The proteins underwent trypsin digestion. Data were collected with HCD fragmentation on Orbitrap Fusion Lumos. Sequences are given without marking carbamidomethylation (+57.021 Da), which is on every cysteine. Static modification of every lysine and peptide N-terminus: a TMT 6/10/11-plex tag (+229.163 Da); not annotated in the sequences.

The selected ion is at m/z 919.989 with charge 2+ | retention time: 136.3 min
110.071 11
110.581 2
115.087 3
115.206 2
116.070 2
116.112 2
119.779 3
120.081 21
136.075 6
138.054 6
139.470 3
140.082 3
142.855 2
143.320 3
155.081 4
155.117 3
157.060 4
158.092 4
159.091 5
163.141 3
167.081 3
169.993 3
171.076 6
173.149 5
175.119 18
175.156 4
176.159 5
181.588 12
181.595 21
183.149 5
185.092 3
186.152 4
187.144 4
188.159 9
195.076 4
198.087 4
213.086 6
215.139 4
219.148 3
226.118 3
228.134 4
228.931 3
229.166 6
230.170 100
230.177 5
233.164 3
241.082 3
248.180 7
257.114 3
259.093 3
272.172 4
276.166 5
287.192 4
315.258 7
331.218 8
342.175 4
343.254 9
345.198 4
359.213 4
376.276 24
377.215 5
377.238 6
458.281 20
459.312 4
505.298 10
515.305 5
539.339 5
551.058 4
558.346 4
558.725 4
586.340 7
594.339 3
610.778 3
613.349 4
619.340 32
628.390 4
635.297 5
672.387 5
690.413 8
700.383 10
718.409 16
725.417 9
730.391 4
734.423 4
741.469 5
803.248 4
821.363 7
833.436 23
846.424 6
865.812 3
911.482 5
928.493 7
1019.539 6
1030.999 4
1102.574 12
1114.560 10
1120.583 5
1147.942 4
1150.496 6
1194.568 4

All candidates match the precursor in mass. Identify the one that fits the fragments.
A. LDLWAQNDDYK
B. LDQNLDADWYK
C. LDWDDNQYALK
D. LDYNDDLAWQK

The answer is LDQNLDADWYK, option B. The b and y ions that match come to 4 for A, 10 for B, 3 for C and 4 for D.

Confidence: very high
Peak assignments: [(230.170, "intact tag"), (376.276, "y1"), (458.281, "b2"), (1114.560, "b8"), (700.383, "b4"), (725.417, "y3"), (343.254, "b1"), (315.258, "a1"), (586.340, "b3"), (928.493, "b6"), (136.075, "Imm-Y"), (539.339, "y2"), (159.091, "Imm-W"), (911.482, "y5"), (672.387, "a4"), (558.346, "a3")]